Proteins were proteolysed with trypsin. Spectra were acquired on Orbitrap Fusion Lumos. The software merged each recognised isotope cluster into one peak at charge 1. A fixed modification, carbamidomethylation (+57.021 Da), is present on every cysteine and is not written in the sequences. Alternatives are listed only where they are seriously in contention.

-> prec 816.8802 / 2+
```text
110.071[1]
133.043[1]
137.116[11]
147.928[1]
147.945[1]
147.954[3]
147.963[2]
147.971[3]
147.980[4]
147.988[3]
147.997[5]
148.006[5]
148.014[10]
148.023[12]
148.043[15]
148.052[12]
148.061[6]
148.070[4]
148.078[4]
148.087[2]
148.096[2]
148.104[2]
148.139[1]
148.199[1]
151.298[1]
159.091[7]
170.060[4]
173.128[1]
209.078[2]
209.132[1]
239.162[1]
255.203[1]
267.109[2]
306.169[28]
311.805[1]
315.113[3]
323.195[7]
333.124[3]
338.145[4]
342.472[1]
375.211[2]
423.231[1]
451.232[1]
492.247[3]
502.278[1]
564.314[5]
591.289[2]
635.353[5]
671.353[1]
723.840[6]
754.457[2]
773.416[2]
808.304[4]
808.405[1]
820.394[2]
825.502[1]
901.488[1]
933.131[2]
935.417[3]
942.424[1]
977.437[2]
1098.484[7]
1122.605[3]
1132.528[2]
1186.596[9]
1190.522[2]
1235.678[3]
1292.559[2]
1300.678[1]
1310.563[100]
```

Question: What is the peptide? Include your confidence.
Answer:
1. WK[Label:13C(6)15N(2)]PDYDSAASEYGK[Label:13C(6)15N(2)], firm

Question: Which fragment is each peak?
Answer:
y1-H2O 137.116
Imm-W 159.091
b2-NH3 306.169
b2 323.195
y3 375.211
y5 591.289
y13²⁺ 723.840
y8 820.394
y9 935.417
y10 1098.484
y12-H2O 1292.559
y12 1310.563

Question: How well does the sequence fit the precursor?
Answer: A theoretical m/z of 816.8792 puts the error at +1.2 ppm.

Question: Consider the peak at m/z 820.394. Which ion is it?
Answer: At m/z 820.394 the ion is y8, which denotes the last 8 residues (SAASEYGK), charge 1+.

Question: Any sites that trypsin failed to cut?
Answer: Zero.

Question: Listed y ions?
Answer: y3, y5, y8, y9, y10, y12 and y13.